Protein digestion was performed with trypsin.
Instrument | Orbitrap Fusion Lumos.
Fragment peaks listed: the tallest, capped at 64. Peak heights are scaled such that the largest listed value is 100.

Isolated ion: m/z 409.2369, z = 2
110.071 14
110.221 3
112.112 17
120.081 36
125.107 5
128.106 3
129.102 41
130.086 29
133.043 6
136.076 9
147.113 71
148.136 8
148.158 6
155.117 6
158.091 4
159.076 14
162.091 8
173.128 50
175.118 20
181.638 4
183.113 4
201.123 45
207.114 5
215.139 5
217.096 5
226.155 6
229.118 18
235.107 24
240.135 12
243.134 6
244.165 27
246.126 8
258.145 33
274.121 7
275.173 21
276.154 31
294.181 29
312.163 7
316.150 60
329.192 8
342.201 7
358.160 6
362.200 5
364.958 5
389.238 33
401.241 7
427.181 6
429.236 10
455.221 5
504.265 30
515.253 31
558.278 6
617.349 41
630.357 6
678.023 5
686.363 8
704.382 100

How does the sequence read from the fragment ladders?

The neutral mass is 816.459 Da for the 2+ precursor at m/z 409.2369.

y ladder as read from the C-terminus, with water plus a proton (19.018) as the base:
y1 147.113: +128.095 = K
y2 276.154: +129.041 = E
y3 389.238: +113.084 = L/I
y4 504.265: +115.027 = D
y5 617.349: +113.084 = L/I
y6 704.382: +87.033 = S
Mass difference, last y ion to MH+: 113.08 = L/I

b ladder, starting at 1.007 for a proton, read from the N-terminus:
b2 201.123: +200.116 = possibly L/I + S, or T + V
b4 429.236: +228.113 = possibly D + L/I, or E + V, or M + P
How far from the last b ion to MH+ minus water? 370.22 = unidentified residues

Record: peptide LSLDLEK, matched; mass 816.459 Da, calculated. The steps do not tell L from I, so the letters chosen there are not shown by the ladders.

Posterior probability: 0.99
Peak assignments: 147.11 y(1), 276.15 y(2), 389.24 y(3), 504.27 y(4), 617.35 y(5), 704.38 y(6), 201.12 b(2), 429.24 b(4), 129.10 y(1)-18, 130.09 y(1)-17, 258.15 y(2)-18, 183.11 b(2)-18, 173.13 a(2), 401.24 a(4), 215.14 LE-28 internal, 229.12 LD internal, 243.13 LE internal, 316.15 SLD internal, 342.20 LDL internal, 358.16 DLE internal